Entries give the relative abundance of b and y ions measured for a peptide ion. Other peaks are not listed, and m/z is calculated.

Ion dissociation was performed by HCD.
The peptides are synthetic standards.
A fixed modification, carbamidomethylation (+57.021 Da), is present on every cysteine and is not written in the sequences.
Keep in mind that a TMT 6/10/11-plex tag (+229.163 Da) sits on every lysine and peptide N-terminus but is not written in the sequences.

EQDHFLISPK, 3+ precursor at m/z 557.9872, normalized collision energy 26
237.168 5 y2²⁺
280.684 2 y3²⁺
370.182 55 b4²⁺
376.276 9 y1
443.716 99 b5²⁺
467.302 1 y6²⁺
473.328 59 y2
487.271 1 b2
500.258 100 b6²⁺
535.832 2 y7²⁺
556.801 40 b7²⁺
560.361 66 y3
600.317 24 b8²⁺
602.298 8 b3
673.445 46 y4
739.357 18 b4
786.529 22 y5
886.426 3 b5
933.597 4 y6
999.510 2 b6

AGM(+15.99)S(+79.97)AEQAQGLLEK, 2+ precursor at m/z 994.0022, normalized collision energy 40
301.207 43 b1
358.229 45 b2
376.276 100 y1
505.318 41 y2
618.402 33 y3
731.486 9 y4
788.508 27 y5
872.342 1 b6
916.567 10 y6
987.604 13 y7
1115.662 5 y8
1244.705 2 y9
1315.742 4 y10

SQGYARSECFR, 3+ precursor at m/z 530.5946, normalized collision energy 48
175.119 91 y1
317.202 38 b1
322.187 20 y2
427.701 2 y6²⁺
445.261 45 b2
446.746 13 b6²⁺
463.219 4 y7²⁺
482.218 34 y3
490.262 4 b7²⁺
502.282 100 b3
544.751 2 y8²⁺
554.783 24 b8²⁺
573.261 4 y9²⁺
611.261 15 y4
634.798 5 b9²⁺
665.346 27 b4
698.293 41 y5
736.383 9 b5
925.431 2 y7